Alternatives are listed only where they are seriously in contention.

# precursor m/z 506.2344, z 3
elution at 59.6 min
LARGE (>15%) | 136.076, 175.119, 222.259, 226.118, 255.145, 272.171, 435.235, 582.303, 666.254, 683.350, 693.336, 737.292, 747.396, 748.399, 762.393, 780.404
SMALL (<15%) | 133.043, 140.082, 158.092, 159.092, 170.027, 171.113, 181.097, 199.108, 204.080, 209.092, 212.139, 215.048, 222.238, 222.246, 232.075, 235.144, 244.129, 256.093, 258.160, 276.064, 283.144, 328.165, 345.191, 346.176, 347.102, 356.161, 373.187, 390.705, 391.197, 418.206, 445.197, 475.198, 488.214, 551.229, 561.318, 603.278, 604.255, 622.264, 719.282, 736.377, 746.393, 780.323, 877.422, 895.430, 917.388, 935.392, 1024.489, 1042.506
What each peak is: imm C(cam) 133.043; imm Y 136.076; y1-NH3 158.092; int PT-CO 171.113; y1 175.119; int PT-H2O 181.097; int PT 199.108; a2 204.080; b2 232.075; int DK 244.129; y2-NH3 255.145; y2 272.171; int C[+57.0215]D 276.064; y4-NH3++ 283.144; int PTF-H2O 328.165; int PTF 346.176; b3 347.102; y6++ 390.705; int DKF 391.197; y3-NH3 418.206; y3 435.235; b4 475.198; int C[+57.0215]DKF 551.229; y4 582.303; b5-H2O 604.255; b5 622.264; y5 683.350; b6-H2O 719.282; b6 737.292; y6-H2O 762.393; y6 780.404; y7-H2O 877.422; y7 895.430; b8-H2O 917.388; b8 935.392; y8-H2O 1024.489; y8 1042.506
Plausible peptides:
1) AC[+57.0215]DKFDPTFYPR	near certain, 99%
PTMs: carbamidomethylation on C2 | Elemental formula: C69H97N17O20S | Monoisotopic mass: 1515.6816 Da | Precursor mass error: -0.2 ppm | Bonds covered: 10 of 11 | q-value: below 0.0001 | Precursor neutral mass: 1515.681 Da | Stretches of unproven order: A1-C2

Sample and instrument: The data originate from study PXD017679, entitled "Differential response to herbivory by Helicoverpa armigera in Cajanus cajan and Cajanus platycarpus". Sample: Cajanus cajan. Recorded for this sample: material: leaf. Protease used: trypsin. MS/MS acquired on Q Exactive HF.